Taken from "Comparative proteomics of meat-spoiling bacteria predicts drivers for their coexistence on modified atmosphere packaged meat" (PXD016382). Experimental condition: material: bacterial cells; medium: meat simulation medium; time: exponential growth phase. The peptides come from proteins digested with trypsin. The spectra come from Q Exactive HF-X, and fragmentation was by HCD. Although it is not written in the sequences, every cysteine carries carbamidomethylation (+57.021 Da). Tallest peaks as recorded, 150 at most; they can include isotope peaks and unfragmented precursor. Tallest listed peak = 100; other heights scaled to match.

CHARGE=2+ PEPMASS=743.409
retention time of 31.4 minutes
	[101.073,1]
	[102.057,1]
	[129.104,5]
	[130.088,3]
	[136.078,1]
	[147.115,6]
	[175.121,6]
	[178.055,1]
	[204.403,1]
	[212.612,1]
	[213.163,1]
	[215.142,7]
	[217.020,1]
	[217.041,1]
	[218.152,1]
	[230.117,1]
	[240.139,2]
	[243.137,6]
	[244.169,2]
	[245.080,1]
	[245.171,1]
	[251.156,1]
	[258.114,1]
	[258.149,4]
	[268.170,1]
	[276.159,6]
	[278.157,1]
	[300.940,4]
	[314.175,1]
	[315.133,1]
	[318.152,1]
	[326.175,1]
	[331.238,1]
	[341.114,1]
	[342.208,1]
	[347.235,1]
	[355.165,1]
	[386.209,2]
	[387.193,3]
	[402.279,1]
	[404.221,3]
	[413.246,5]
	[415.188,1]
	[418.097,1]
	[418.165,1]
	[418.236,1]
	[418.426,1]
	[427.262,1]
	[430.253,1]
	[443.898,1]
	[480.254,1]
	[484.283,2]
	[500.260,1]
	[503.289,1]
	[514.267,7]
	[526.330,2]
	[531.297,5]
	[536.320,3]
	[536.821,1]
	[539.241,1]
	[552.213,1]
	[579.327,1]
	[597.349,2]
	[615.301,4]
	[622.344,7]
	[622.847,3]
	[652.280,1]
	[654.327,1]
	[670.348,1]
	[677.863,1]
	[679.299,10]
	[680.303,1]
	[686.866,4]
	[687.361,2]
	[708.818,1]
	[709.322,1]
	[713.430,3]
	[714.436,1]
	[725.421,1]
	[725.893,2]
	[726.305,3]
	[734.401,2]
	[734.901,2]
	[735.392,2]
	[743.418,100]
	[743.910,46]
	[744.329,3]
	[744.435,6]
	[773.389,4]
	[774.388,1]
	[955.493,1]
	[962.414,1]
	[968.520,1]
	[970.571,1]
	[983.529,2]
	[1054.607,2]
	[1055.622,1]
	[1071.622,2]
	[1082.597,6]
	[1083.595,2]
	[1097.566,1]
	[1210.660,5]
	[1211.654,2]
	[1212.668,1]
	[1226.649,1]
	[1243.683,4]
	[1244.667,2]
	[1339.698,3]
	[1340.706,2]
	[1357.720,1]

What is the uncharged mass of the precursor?
From (m/z − 1.00728) × 2 we get 1484.803 Da.

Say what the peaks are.
| m/z | ion |
|---|---|
| 147.115 | y1 |
| 276.159 | y2 |
| 404.221 | y3 |
| 503.289 | y4 |
| 713.430 | y6 |
| 1071.622 | y9 |
| 536.320 | y9++ |
| 1243.683 | y11 |
| 622.344 | y11++ |
| 686.866 | y12++ |
| 243.137 | b2 |
| 415.188 | b4 |
| 773.389 | b7 |
| 983.529 | b9 |
| 1082.597 | b10 |
| 1210.660 | b11 |
| 1339.698 | b12 |
| 129.104 | y1-H2O |
| 130.088 | y1-NH3 |
| 258.149 | y2-H2O |
| 386.209 | y3-H2O |
| 1054.607 | y9-NH3 |
| 1226.649 | y11-NH3 |
| 677.863 | y12-H2O++ |
| 215.142 | a2 |
| 387.193 | a4 |
| 734.401 | prec-H2O++ |
| 734.901 | prec-NH3++ |
| 213.163 | internal LV |
| 230.117 | internal QE-CO |
| 258.114 | internal QE |
| 101.073 | imm Q |
| 102.057 | imm E |
| 536.821 | y9++ 13C |
| 622.847 | y11++ 13C |
| 714.436 | y6 13C |
| 774.388 | b7 13C |
| 1083.595 | b10 13C |
| 1211.654 | b11 13C |
| 1340.706 | b12 13C |

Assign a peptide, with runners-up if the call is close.
#1 LEGDTTRPLVQEK: almost certain

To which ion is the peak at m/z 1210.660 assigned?
You are looking at b11 at m/z 1210.660, which corresponds to the first 11 residues (LEGDTTRPLVQ), charge 1+.

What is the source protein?
Shikimate kinase (aroK, A0AAW9JY74, Carnobacterium maltaromaticum), residues 110 to 122.

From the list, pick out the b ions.
b2, b4, b7, b9, b10, b11 and b12.